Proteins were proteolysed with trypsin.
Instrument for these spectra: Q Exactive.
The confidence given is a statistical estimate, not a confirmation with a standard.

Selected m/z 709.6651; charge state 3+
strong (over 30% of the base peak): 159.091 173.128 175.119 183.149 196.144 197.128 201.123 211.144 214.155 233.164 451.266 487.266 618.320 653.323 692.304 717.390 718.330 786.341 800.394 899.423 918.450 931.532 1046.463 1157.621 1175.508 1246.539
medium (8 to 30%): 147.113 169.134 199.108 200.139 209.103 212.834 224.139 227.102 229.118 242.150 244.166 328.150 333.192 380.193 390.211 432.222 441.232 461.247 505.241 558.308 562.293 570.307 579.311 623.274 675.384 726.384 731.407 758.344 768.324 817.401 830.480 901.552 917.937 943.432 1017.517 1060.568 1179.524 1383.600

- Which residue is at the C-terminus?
  Arginine, written R.

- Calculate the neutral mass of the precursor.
  Using (m/z − 1.00728) × 3, the mass is 2125.973 Da.

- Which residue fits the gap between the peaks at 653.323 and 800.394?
  The step is 147.071; phenylalanine (F) has residue mass 147.068 and matches it.

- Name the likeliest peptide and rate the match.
  QLSSLSQHAEDMFSDLYR
Chance of being right: 99%
Close rivals: -

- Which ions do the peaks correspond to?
  y1	175.119
a2	214.155
b2-18	224.139
b2	242.150
b8-18^2+	432.222
b8^2+	441.232
y3	451.266
y5	653.323
y11^2+	692.304
b7-18	726.384
y6	800.394
y16^2+	943.432
y8	1046.463
y9	1175.508
b11-17	1179.524
y10	1246.539
y11	1383.600

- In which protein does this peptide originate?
  Wiskott-Aldrich syndrome protein family member (DPMN_050697, A0A9D4HNB3), residues 40 to 57.

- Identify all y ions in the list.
  y1, y3, y5, y6, y8, y9, y10, y11 and y16.

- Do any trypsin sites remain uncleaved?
  Zero missed sites.

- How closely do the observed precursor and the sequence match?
  The error is -0.2 ppm, given a calculated m/z of 709.6652.